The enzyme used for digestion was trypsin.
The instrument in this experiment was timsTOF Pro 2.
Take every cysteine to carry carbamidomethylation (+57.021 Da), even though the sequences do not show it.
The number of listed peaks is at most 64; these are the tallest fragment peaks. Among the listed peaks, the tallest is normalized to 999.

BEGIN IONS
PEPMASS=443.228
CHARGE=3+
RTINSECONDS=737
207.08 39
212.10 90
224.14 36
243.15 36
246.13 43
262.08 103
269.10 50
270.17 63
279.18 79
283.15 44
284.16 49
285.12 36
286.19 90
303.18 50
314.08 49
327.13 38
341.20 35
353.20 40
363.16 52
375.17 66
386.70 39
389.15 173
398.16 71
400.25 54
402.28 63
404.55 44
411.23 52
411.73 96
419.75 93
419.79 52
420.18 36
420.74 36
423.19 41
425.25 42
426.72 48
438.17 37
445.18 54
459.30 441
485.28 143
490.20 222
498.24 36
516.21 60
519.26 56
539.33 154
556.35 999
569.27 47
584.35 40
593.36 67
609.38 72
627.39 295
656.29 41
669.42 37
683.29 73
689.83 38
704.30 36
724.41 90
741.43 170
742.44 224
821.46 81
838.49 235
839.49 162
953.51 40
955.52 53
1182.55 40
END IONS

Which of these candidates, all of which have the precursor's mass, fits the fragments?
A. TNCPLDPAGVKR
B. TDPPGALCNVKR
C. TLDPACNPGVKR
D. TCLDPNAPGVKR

Option D, TCLDPNAPGVKR.

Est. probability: 99%
Annotation: 556.35 y_5, 459.30 y_4, 627.39 y_6, 838.49 y_8, 490.20 b_4, 389.15 internal CLD, 741.43 y_7, 539.33 y_5-NH3, 262.08 b_2, 419.75 y_8++, 286.19 y_2-NH3, 724.41 y_7-NH3, 212.10 internal PN, 821.46 y_8-NH3, 683.29 b_6-H2O, 398.16 internal DPNA, 375.17 b_3, 270.17 y_5-NH3++, 402.28 y_3, 411.23 y_8-NH3++, 953.51 y_9, 327.13 internal DPN